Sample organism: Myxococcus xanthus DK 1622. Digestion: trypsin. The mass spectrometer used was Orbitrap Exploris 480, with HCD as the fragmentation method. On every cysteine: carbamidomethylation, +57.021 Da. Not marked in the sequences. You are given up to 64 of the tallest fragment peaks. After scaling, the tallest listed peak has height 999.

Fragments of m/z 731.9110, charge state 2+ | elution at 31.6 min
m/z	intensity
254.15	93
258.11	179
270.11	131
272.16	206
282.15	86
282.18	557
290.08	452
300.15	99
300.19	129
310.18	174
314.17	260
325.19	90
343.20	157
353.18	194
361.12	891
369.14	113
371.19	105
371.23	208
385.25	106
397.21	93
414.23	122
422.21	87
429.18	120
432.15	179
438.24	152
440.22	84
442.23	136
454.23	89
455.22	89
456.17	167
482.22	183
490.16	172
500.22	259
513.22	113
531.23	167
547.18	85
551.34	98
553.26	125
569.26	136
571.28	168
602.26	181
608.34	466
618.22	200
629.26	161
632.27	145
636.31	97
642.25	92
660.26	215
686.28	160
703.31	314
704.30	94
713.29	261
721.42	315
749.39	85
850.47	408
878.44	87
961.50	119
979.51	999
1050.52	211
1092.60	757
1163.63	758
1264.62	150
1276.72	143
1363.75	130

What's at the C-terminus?
K = lysine.

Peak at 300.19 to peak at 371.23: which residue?
Delta = 71.04; match: alanine (A) (residue mass 71.04).

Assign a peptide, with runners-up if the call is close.
1) VSIALEELGLQYK: very strong

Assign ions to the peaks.
979.51 = y8 | 1163.63 = y10 | 1092.60 = y9 | 282.18 = b3-H2O | 608.34 = y5 | 850.47 = y7 | 721.42 = y6 | 371.23 = b4 | 272.16 = internal-SIA | 310.18 = y2 | 438.24 = y3 | 1276.72 = y11 | 1363.75 = y12 | 300.19 = b3 | 961.50 = y8-H2O | 254.15 = internal-SIA-H2O
Further peaks fit a co-eluting peptide: VVDVATELADQFR/2 at m/z 731.88, with 314.17 = b3 | 636.31 = y5 | 749.39 = y6 | 878.44 = y7 | 1050.52 = y9 | 1264.62 = y11